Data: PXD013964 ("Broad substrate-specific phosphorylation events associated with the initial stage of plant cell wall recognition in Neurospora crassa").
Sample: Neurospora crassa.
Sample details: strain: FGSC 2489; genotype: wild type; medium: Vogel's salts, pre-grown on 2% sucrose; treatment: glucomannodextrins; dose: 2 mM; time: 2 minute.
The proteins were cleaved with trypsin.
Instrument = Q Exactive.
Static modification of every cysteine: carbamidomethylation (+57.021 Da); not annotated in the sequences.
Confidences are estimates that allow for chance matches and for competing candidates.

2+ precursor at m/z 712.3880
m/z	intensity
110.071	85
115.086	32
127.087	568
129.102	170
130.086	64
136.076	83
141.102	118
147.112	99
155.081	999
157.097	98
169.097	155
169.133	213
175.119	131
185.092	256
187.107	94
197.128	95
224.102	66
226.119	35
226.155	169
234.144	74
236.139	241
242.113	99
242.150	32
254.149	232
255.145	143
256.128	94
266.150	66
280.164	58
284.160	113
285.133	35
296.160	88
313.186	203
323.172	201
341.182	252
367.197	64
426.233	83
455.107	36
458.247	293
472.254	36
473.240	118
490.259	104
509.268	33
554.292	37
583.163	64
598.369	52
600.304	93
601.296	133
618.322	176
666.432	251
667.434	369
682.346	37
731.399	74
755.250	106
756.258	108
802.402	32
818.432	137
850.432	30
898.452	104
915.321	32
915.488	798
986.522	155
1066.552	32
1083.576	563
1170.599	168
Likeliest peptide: GPVSPAPSIQQQSK
ID confidence: 90%
Modifications: none
Elemental formula: C61H102N18O21
Monoisotopic mass: 1422.7467 Da
Mass error: +10.4 ppm
Matched intensity: 80%
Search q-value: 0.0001
From protein: MIF4G domain-containing protein (NCU07868, U9WGE0)
Taxon: Neurospora crassa
Precursor neutral mass: 1422.761 Da
Order not shown by the fragments: G1-P2
Ions assigned:
a2+: 127.087
y1-H2O+: 129.102
y1-NH3+: 130.086
internal-PA-CO: 141.102
y1+: 147.112
b2+: 155.081
internal-SP-CO: 157.097
internal-PA: 169.097
internal-PV-CO: 169.133
internal-SP: 185.092
internal-VS: 187.107
internal-PV: 197.128
a3+: 226.155
y2+: 234.144
b3-H2O+: 236.139
internal-IQ: 242.150
b3+: 254.149
internal-SPA: 256.128
internal-PAP: 266.150
internal-PVS: 284.160
a4+: 313.186
b4-H2O+: 323.172
b4+: 341.182
internal-PSIQ: 426.233
y8++: 458.247
y4-H2O+: 472.254
y4-NH3+: 473.240
y4+: 490.259
b6+: 509.268
internal-PSIQQ: 554.292
y5-H2O+: 600.304
y5-NH3+: 601.296
y5+: 618.322
internal-PSIQQQ: 682.346
y6+: 731.399
y7+: 818.432
y8-NH3+: 898.452
y8+: 915.488
y9+: 986.522
y10-NH3+: 1066.552
y10+: 1083.576
y11+: 1170.599